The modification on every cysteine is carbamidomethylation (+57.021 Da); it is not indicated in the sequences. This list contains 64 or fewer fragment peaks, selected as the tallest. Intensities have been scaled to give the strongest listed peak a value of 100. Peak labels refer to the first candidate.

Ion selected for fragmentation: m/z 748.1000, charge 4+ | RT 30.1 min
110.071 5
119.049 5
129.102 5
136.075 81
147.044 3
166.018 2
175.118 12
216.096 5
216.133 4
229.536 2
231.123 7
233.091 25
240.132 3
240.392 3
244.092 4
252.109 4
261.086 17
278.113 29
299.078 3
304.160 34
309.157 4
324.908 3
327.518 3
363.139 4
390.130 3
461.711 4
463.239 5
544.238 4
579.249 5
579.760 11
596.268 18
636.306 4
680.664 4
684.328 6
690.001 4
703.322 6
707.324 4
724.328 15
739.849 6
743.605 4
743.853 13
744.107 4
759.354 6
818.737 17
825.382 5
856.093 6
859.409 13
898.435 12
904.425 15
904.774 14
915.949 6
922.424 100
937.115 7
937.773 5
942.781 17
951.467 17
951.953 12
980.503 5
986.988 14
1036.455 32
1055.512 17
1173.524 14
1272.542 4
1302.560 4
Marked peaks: y1 at 175.118, y2 at 304.160, y4 at 596.268, y5 at 724.328, y6 at 825.382, y7 at 922.424, y7++ at 461.711, y8 at 1036.455, y9 at 1173.524, y10 at 1302.560, y12++ at 759.354, y14++ at 859.409, y15++ at 915.949, y16++ at 951.467, y17++ at 986.988, y18++ at 1055.512, y23+++ at 904.425, b2 at 278.113, b9++ at 544.238, b10++ at 579.760, b11++ at 636.306, y4-NH3 at 579.249, y11-NH3++ at 707.324, b2-NH3 at 261.086, b3-NH3 at 390.130, parent-NH3++++ at 743.605, int(SQ) at 216.096, int(SK) at 216.133, int(NE) at 244.092, int(HN) at 252.109, H immonium at 110.071, Y immonium at 136.075, parent-NH3++++ isotope at 743.853, parent-NH3++++ 2nd isotope at 744.107
Likeliest peptide: YNEESQKHAALSLSKEHNPTQYEER selected as M+1, 85%; or YNEESQ[Deamidated]KHAALSLSKEHNPTQYEER, 5%
A deamidated peptide is hard to tell from a heavier isotope of the unmodified one.
Modifications: none; Share of listed intensity explained: 72%; Protein: Integrin-linked kinase-associated serine/threonine phosphatase 2C (ILKAP, Q9H0C8); Organism: Homo sapiens; Precursor neutral mass: 2988.371 Da (M+1 peak)

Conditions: The biological source of the sample is Homo sapiens. Proteins were cut into peptides with trypsin. The peptide ions were fragmented by HCD.